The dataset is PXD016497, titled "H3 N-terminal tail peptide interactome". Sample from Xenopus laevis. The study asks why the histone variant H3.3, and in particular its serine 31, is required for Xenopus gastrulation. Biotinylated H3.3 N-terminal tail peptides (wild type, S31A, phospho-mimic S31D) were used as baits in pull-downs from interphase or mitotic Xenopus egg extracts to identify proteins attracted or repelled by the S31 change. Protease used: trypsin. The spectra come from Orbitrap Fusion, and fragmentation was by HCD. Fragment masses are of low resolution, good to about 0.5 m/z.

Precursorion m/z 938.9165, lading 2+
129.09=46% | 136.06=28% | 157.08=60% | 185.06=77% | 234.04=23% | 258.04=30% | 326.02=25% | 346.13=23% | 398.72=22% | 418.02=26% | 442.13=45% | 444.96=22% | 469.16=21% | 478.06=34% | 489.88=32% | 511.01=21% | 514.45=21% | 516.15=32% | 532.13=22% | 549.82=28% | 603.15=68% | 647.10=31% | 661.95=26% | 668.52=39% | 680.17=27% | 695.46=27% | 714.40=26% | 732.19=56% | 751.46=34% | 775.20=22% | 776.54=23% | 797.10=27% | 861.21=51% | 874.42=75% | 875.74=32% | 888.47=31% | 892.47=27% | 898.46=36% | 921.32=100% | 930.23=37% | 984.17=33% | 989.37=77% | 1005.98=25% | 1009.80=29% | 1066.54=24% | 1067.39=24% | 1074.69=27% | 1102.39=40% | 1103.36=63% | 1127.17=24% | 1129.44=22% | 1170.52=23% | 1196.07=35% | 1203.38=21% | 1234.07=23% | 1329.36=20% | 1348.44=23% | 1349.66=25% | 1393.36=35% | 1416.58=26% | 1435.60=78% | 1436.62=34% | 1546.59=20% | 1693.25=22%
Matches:
* AIEQSDMLQEEDESPR: confident
Modified residues: none | Elemental formula: C75H121N21O33S | Theoretical neutral mass: 1875.8156 Da | Precursor mass error: +1.5 ppm | Matched intensity: 33% | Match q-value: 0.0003 | Order not fixed by the main ion series: A1-I2, E3-Q4, D6-M7, D12-R16
Assigned peaks:
- a2, 157.08
- b2, 185.06
- b4, 442.13
- y5, 603.15
- y6, 732.19
- b7, 775.20
- y7, 861.21
- b8, 888.47
- precursor-H2O^2, 930.23
- y8, 989.37
- y9, 1102.39
- y11, 1348.44
- y12, 1435.60
- y12 M+1, 1436.62
- y13-NH3, 1546.59